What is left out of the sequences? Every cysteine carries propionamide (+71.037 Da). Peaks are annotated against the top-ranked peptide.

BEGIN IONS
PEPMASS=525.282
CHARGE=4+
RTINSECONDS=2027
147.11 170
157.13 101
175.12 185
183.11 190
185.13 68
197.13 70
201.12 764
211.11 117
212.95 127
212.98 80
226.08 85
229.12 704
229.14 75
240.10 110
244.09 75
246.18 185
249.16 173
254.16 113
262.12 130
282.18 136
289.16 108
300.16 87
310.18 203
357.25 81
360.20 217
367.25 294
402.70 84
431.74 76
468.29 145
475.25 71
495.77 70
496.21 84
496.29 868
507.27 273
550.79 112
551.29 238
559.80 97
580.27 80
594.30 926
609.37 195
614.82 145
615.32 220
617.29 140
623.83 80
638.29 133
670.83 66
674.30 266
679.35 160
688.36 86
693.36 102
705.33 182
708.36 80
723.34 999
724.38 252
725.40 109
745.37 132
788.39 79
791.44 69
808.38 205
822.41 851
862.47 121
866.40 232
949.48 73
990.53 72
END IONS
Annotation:
  147.11 y1+
  175.12 b3-H2O++
  246.18 y2+
  254.16 b2+
  367.25 b3+
  431.74 y7++
  468.29 a4+
  495.77 y8++
  496.29 b4+
  550.79 y9-H2O++
  551.29 y9-NH3++
  559.80 y9++
  609.37 b5+
  614.82 y10-H2O++
  615.32 y10-NH3++
  623.83 y10++
  679.35 y11-NH3++
  745.37 y12++
  791.44 y6+
  862.47 y7+
  990.53 y8+
Best match: RPLEIDQQQQAYRPEVK
Reliability: near certain, 99%
Molecular formula: C91H148N28O29; Monoisotopic mass: 2097.0967 Da; Backbone bonds with an ion: 11 of 16; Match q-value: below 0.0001; Protein: Heteroous nuclear ribonucleoprotein U like 1 (HNRNPUL1, F6Q807); Taxon: Bos taurus; Measured neutral mass: 2097.099 Da; Order taken from the database: R1-P2, D6-Q7, Y12-E15
Apparently also in the isolation window: EVVESFANR, charge 2, m/z 525.76; its peaks: b2+ 229.12, y2+ 289.16, y3+ 360.20, y4+ 507.27, y5+ 594.30, y6+ 723.34, y7+ 822.41

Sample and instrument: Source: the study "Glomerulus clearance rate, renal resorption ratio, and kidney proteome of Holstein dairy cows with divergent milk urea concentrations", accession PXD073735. Sample origin: Bos taurus. Sample details: strain: German Holstein; material: kidney cortex and medulla; medium: total mixed ration, 15% crude protein. Digestion: trypsin. Note that the instrument was Q Exactive HF.